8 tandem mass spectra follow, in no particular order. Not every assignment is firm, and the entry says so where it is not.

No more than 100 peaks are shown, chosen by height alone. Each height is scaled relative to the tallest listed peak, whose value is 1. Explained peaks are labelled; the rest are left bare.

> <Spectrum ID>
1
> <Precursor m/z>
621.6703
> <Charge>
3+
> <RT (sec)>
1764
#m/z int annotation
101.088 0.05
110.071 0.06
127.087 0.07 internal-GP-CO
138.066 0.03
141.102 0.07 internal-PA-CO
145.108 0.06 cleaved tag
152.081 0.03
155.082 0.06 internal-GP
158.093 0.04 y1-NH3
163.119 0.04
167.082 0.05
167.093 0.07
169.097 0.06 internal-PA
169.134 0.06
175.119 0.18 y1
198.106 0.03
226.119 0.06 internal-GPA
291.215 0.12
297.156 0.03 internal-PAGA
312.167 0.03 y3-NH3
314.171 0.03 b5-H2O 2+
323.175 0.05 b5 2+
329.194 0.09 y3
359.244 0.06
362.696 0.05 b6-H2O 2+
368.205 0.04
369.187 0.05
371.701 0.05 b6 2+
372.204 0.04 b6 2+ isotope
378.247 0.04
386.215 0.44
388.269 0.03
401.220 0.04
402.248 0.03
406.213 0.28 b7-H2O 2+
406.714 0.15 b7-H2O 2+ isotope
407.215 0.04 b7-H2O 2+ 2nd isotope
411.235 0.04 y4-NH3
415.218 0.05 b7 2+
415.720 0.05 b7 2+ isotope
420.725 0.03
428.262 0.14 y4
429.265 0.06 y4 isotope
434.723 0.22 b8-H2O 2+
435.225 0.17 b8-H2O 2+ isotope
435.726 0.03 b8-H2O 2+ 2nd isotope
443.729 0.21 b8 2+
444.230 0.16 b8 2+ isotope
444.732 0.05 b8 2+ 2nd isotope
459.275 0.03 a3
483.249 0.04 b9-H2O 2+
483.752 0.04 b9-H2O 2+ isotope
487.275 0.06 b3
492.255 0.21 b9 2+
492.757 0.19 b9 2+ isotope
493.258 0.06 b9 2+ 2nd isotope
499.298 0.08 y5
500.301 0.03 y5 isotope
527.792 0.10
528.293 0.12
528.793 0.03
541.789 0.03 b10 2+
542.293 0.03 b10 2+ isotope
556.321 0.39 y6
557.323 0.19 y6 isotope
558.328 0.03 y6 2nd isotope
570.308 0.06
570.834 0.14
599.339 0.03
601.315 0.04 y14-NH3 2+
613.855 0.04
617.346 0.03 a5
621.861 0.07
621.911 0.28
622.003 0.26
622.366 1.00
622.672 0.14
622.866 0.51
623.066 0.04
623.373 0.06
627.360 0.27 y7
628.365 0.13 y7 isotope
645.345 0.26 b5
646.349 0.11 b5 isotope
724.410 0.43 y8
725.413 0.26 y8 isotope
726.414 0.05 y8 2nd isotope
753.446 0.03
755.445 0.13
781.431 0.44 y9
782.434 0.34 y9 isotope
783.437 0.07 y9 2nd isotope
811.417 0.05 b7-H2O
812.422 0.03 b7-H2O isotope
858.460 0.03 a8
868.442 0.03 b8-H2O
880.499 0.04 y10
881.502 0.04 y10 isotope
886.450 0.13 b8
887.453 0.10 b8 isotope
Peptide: [iTRAQ4plex]-RGETGPSGPVGPAGAVGPR - confident

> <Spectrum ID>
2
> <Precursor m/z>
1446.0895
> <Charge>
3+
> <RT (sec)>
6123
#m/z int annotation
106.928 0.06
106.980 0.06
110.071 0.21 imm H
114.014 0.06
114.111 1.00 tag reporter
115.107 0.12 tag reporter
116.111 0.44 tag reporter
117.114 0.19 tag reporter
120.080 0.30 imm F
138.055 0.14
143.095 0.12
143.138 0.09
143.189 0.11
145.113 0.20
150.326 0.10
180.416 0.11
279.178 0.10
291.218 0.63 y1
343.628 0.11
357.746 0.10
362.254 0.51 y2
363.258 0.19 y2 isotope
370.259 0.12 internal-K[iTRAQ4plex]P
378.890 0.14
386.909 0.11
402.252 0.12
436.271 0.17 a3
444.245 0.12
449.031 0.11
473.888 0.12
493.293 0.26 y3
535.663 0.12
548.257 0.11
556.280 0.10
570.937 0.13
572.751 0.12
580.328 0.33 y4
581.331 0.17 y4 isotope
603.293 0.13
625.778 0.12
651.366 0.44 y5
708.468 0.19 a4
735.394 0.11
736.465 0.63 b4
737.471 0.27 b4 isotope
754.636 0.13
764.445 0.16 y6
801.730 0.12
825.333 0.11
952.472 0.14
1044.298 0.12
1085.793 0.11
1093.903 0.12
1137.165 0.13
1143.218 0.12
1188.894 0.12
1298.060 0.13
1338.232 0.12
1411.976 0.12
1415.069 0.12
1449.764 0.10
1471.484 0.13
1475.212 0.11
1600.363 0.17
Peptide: [iTRAQ4plex]-YGVK[iTRAQ4plex]PHDIFEANDLFENTNHTQVQSTLLALASMAK[iTRAQ4plex] via the M+1 peak - tentative

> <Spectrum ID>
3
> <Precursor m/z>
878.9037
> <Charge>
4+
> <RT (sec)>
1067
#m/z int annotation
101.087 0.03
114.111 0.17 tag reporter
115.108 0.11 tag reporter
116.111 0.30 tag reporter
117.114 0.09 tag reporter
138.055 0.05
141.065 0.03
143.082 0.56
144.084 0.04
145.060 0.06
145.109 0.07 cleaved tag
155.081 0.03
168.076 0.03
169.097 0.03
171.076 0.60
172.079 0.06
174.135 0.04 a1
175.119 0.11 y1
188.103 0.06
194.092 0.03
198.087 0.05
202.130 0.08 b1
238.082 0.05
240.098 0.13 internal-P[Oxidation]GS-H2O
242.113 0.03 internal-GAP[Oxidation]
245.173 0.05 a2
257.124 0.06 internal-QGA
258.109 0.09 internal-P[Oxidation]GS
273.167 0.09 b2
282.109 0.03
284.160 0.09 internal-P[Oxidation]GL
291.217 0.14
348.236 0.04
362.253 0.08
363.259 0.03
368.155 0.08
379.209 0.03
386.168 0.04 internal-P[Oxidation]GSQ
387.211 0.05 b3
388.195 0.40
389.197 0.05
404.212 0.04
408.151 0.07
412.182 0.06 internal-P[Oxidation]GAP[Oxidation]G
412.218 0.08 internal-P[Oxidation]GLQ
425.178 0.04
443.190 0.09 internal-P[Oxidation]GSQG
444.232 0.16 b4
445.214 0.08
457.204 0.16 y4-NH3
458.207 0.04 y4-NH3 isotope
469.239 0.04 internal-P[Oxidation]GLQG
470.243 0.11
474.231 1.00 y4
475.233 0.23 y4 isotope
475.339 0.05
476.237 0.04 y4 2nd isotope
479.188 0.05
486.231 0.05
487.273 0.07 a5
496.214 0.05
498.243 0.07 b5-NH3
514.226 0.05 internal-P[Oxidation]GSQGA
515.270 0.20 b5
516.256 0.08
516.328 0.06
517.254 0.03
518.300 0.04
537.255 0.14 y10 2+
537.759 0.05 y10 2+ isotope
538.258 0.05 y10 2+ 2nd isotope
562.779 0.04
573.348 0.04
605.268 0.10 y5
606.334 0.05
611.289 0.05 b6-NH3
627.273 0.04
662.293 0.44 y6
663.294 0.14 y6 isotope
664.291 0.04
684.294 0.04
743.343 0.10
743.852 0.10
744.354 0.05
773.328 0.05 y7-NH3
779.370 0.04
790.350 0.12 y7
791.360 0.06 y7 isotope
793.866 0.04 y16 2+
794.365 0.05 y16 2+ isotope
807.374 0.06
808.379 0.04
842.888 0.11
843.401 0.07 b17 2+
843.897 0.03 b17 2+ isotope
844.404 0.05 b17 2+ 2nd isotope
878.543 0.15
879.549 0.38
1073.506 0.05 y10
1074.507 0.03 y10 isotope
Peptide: [iTRAQ4plex]-GANGAP[Oxidation]GNDGAK[iTRAQ4plex]GDAGAP[Oxidation]GAP[Oxidation]GSQGAP[Oxidation]GLQGMP[Oxidation]GER - doubtful

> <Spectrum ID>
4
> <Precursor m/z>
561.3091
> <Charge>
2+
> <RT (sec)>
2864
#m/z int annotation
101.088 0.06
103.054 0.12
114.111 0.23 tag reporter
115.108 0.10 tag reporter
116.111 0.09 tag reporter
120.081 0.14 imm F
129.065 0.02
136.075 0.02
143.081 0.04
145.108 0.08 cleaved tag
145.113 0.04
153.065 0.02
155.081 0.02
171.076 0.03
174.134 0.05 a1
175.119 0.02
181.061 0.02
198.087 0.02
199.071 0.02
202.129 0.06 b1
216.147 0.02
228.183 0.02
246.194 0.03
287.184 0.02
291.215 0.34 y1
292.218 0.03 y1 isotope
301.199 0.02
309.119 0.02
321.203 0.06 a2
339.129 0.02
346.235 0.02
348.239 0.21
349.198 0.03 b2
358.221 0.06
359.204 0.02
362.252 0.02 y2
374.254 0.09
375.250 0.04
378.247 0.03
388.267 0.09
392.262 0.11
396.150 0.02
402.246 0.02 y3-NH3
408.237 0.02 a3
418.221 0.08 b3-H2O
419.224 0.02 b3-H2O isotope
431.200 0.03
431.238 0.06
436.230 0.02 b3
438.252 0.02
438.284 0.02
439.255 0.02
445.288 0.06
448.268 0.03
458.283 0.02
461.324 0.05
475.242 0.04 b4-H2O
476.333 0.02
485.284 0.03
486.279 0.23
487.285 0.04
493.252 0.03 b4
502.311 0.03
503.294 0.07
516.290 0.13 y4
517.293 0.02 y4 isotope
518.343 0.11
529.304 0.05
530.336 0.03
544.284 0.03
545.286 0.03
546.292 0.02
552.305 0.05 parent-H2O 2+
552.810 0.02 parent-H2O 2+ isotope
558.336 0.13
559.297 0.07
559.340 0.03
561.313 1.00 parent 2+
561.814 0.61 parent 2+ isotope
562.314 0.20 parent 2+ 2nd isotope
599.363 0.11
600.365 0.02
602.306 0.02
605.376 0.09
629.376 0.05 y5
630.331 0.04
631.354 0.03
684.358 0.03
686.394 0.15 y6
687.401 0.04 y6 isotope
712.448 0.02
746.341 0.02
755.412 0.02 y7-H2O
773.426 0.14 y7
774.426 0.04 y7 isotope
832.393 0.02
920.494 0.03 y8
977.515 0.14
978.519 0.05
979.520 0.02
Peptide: [iTRAQ4plex]-GFSGLD[Dehydrated]GAK[iTRAQ4plex] - fairly confident

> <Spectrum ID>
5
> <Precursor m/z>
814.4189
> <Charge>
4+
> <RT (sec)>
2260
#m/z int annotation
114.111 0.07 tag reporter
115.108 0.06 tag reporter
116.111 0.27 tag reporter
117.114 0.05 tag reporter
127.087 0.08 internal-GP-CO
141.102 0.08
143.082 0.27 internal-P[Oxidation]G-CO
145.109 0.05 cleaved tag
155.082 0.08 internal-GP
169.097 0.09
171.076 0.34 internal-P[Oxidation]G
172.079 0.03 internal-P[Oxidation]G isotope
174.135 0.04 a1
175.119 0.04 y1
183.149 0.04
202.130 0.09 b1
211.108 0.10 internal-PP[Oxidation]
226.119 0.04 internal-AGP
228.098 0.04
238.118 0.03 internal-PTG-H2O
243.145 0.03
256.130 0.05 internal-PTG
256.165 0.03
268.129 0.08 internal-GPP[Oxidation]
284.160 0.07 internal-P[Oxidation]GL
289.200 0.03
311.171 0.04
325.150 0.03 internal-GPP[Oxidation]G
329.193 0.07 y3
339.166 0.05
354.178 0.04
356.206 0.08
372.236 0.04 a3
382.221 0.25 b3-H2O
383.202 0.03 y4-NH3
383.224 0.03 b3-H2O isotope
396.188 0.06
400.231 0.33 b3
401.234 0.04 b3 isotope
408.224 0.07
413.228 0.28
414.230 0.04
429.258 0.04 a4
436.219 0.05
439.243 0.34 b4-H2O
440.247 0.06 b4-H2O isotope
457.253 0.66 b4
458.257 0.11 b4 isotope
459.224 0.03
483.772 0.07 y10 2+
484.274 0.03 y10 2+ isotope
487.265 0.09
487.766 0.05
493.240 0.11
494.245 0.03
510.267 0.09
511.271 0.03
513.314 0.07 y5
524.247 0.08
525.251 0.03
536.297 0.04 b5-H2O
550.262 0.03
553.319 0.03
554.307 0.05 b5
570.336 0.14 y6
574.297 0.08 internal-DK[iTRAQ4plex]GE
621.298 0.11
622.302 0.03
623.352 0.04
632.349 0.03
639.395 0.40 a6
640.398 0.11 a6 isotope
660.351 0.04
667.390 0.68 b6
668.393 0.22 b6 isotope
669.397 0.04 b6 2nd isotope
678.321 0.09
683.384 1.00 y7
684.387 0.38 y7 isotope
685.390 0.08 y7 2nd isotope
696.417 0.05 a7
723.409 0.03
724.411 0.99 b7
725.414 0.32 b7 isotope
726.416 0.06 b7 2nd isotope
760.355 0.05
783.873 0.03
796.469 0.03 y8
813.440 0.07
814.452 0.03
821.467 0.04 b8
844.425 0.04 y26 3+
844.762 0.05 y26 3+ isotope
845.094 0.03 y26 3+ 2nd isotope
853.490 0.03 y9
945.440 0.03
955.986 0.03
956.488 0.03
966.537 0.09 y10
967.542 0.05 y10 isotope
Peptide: [iTRAQ4plex]-GPTGPIGPP[Oxidation]GP[Oxidation]AGQP[Oxidation]GDK[iTRAQ4plex]GEGGAP[Oxidation]GLP[Oxidation]GIAGPR - leaning

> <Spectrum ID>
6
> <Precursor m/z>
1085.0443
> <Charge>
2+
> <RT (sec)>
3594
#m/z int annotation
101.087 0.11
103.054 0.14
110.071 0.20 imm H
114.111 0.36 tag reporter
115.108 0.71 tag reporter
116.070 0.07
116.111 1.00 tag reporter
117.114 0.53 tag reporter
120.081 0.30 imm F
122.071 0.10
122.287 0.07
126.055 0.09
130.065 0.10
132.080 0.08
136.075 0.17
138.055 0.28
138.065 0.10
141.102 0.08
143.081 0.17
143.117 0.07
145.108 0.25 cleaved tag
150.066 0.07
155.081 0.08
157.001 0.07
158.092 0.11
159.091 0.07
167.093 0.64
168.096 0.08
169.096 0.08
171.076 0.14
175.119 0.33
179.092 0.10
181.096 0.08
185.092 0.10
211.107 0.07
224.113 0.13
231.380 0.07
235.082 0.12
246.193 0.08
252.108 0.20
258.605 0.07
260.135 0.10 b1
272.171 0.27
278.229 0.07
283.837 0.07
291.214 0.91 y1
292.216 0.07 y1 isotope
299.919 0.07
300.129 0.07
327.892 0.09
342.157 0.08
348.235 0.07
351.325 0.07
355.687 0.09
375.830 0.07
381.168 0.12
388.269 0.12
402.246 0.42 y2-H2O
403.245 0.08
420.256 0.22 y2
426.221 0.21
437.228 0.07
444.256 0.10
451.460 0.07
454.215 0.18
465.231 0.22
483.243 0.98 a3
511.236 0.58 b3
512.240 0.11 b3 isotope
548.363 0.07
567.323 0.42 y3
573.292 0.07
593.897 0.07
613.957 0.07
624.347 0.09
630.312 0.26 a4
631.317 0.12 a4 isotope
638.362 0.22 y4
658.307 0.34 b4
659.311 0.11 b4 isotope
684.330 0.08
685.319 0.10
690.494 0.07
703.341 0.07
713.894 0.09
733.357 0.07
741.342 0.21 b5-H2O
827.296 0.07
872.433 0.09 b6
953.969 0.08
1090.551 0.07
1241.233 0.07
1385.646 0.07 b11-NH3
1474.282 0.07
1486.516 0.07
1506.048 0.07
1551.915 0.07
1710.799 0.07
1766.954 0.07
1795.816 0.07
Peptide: [iTRAQ4plex]-DGH[Carbamidomethyl]FTLFAPTNEAFEK[iTRAQ4plex] - leaning

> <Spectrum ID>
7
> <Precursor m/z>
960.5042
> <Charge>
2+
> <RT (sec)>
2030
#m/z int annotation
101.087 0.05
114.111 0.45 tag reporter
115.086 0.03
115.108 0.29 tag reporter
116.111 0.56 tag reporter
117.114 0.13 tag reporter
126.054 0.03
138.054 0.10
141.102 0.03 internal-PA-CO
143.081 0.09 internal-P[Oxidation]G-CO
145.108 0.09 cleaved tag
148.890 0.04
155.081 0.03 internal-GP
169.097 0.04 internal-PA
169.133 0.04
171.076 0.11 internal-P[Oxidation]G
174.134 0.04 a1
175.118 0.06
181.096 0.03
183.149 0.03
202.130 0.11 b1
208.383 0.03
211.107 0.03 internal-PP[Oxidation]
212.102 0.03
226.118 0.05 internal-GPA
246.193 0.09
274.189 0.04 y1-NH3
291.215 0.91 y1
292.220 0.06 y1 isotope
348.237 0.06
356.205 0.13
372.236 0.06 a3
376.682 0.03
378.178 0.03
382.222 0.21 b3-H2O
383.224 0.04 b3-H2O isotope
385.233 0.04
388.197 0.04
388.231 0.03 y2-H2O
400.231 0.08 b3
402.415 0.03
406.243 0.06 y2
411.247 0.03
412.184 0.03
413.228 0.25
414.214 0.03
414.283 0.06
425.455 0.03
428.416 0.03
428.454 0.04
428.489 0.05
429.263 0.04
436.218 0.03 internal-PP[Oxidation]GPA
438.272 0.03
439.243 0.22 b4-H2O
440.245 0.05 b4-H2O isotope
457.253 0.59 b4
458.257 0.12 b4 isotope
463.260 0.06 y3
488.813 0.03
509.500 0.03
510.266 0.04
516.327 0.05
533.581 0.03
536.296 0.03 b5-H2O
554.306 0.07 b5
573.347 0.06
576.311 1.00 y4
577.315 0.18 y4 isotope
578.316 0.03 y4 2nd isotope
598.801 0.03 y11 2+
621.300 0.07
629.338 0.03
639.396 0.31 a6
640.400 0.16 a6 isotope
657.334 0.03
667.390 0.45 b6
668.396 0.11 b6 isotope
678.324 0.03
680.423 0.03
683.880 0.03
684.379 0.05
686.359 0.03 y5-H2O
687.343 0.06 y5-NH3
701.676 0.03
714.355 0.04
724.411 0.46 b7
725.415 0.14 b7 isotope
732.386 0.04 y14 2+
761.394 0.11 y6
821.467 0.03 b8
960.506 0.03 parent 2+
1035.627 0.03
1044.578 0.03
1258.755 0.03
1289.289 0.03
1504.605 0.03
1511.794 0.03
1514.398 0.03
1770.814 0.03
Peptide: [iTRAQ4plex]-GPTGPIGPP[Oxidation]GPAGQP[Oxidation]GDK[iTRAQ4plex] - leaning

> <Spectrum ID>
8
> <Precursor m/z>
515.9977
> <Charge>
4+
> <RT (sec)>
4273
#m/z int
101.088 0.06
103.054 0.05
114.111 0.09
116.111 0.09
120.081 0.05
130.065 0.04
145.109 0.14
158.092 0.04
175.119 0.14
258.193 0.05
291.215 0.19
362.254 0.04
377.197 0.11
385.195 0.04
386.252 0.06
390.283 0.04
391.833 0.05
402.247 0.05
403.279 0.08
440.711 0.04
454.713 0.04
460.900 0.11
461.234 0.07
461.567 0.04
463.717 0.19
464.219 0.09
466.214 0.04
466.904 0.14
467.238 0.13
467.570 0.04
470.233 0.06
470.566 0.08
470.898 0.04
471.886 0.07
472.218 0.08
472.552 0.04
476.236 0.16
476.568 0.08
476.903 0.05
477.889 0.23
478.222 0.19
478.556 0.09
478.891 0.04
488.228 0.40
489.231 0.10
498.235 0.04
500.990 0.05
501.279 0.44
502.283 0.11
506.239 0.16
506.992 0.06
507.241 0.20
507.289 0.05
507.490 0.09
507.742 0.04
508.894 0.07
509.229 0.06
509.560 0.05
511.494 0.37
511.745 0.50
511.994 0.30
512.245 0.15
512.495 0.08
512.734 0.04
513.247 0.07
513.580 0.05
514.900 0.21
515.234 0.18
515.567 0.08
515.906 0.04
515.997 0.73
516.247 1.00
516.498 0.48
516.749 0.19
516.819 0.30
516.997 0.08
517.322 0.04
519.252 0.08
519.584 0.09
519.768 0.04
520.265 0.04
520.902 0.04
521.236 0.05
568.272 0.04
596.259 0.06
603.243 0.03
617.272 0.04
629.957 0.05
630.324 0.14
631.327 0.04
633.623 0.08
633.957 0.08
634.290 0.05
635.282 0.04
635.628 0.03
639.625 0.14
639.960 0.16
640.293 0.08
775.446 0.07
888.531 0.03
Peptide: unknown

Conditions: Biological source: Homo sapiens. Conditions of this sample: material: brain vessel tissue; groups in itraq mix: control and three intracranial aneurysm subgroups (pooled). Proteins were proteolysed with trypsin. Mass spectrometer: LTQ Orbitrap. Fragmentation method: HCD.